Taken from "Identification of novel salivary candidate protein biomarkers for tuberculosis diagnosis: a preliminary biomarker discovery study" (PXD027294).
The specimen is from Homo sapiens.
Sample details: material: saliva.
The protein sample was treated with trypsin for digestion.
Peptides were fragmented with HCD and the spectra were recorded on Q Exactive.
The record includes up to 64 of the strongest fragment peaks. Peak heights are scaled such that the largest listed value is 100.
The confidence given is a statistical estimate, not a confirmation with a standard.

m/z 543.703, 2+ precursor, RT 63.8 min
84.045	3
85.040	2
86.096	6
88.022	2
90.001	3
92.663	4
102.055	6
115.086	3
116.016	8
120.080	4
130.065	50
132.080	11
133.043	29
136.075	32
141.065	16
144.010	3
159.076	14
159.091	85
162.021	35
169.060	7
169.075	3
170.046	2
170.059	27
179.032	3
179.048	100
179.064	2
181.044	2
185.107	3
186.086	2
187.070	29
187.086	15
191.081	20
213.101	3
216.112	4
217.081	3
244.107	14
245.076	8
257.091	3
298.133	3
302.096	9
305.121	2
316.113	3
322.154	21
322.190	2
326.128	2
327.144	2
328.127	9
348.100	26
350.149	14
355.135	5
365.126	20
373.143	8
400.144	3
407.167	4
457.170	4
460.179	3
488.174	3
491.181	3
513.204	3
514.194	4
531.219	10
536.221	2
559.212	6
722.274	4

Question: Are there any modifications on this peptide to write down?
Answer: Yes, the peptide has carbamidomethylation on C8.

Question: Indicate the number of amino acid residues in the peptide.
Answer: 8 amino acid residues.

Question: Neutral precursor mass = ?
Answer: 1085.391 Da, found by subtracting 1.00728 from the m/z and multiplying the difference by 2.

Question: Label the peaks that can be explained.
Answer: imm E-H2O = 84.045; imm E = 102.055; imm C(cam) = 133.043; imm Y = 136.075; a(2) = 159.076; imm W = 159.091; b(2)-H2O = 169.060; y(1) = 179.048; b(2) = 187.070; internal GW-CO = 216.112; internal DE-CO = 217.081; internal GW = 244.107; internal DE = 245.076; internal DEG = 302.096; b(3) = 316.113; internal WY-CO = 322.154; internal WY = 350.149; y(2) = 365.126; internal GWY = 407.167; internal DEGW = 488.174; a(5) = 531.219; b(5) = 559.212; b(6) = 722.274

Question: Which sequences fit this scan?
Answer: {"ADEGWYWC[+57.0215]": "very likely, 95%"}

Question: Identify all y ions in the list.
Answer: y1 and y2.

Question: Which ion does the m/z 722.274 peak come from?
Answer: What appears at m/z 722.274 is b(6), namely the first 6 residues (ADEGWY), charge 1+.